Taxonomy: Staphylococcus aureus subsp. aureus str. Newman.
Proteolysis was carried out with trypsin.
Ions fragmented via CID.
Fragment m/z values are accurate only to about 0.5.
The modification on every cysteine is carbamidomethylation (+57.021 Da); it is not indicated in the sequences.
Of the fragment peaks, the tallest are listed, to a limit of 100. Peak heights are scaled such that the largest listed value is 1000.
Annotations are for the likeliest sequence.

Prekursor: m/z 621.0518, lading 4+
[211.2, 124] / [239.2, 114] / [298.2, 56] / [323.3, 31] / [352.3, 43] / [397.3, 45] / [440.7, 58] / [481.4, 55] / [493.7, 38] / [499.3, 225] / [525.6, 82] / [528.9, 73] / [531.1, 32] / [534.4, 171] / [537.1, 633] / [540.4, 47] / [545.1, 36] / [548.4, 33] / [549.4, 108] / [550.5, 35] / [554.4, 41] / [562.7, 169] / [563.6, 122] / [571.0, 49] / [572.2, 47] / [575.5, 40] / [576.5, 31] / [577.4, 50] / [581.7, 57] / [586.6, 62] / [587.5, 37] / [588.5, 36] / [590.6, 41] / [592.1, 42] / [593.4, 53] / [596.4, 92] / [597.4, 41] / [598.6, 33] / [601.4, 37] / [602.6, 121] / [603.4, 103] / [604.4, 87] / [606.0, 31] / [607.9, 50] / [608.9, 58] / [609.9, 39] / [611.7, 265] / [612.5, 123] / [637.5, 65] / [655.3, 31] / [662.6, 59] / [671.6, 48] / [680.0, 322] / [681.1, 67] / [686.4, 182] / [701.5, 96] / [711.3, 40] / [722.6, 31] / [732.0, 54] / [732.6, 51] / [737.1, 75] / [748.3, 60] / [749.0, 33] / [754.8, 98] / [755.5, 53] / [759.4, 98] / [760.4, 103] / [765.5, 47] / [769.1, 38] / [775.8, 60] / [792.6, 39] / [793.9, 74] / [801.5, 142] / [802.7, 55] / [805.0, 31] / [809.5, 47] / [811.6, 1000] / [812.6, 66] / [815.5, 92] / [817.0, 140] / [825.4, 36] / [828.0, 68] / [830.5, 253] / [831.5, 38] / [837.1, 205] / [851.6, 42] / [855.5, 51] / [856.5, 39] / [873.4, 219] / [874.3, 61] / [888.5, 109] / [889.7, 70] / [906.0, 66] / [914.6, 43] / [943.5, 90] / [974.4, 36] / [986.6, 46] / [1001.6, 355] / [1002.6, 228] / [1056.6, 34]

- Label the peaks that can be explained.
  y2 +LR[+10.0083] 298.2, y3 +V 397.3, y4 +H 534.4, y6 +FQ 809.5, y11^2 680.0, y12^3 +H 499.3, y13^3 +L 537.1, y17^3 686.4, b8 873.4, b9 +L 986.6, b10^2 +H 562.7, b14^2 801.5, b15^2 +A 837.1, b8 iso1 874.3

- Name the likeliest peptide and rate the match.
  GTEHFVSDLHGEYEAFQHVLR[+10.0083], confident, 99%